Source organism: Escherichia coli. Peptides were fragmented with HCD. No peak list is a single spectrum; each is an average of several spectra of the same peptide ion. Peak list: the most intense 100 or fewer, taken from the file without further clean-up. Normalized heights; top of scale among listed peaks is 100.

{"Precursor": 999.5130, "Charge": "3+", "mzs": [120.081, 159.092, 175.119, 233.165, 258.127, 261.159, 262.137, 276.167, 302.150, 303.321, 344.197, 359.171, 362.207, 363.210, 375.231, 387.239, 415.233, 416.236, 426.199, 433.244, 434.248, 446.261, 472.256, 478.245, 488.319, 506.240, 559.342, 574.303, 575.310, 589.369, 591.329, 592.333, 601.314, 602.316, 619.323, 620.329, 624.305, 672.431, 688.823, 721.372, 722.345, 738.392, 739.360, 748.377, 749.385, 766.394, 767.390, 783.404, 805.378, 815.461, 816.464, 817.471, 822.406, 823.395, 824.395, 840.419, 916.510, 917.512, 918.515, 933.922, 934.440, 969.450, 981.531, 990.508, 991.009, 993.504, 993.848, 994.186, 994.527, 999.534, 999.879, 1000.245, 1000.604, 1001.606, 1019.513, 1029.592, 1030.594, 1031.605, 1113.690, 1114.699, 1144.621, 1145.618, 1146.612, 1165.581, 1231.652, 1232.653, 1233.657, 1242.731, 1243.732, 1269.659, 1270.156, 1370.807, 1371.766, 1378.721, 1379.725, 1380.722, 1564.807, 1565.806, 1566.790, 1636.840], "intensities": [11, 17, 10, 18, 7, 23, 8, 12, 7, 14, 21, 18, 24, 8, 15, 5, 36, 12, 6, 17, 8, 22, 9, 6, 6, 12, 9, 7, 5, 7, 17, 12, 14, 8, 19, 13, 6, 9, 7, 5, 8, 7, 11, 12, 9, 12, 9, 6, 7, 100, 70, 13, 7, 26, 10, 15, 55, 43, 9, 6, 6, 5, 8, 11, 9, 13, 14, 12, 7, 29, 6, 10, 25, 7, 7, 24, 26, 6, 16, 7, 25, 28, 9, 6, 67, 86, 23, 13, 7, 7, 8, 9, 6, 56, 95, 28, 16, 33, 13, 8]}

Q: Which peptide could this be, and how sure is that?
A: {"QPERDITPVNDETMQEINTLLIALDK": "99%"}

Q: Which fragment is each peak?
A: b7-NH3 823.395, y4 446.261, y10 1113.690, b7 840.419, y3 375.231, p-H2O+++ iso1 993.848, p-H2O+++ 993.504, y11 1242.731, b13++ 748.377, p-H2O+++ iso2 994.186, b6 739.360, b7-NH3 iso1 824.395, y5 559.342, y12 1370.807, y6 672.431, y2 262.137, b6-NH3 722.345, y10 iso1 1114.699, b7-H2O 822.406, p-H2O+++ iso3 994.527, y11 iso1 1243.732, b14-NH3++ 805.378, b9-NH3 1019.513, b12-H2O++ 688.823, b11-H2O++ 624.305, b6-H2O 721.372

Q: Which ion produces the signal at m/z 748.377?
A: Identity of m/z 748.377: b13++ - the first 13 residues (QPERDITPVNDET), charge 2+.

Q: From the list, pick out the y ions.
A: y2, y3, y4, y5, y6, y10, y11 and y12.

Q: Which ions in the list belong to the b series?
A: b6, b7 and b13.